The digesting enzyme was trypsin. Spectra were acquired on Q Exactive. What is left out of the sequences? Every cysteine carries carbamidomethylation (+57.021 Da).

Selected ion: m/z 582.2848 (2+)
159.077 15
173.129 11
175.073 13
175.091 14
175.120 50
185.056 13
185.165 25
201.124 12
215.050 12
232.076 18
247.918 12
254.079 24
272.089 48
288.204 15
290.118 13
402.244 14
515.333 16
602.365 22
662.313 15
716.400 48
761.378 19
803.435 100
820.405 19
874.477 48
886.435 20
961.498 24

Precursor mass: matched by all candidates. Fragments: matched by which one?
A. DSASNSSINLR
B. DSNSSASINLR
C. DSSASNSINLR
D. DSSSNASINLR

Selected: C, DSSASNSINLR. Matched b and y ions per candidate: 7 for A, 6 for B, 9 for C and 7 for D.

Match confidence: high
Ions assigned: internal-SA 159.077 | internal-SI-CO 173.129 | a2 175.073 | y1 175.120 | b2-H2O 185.056 | internal-SI 201.124 | b3-H2O 272.089 | y2 288.204 | y3 402.244 | y4 515.333 | y5 602.365 | y6 716.400 | y7 803.435 | y8 874.477 | y9 961.498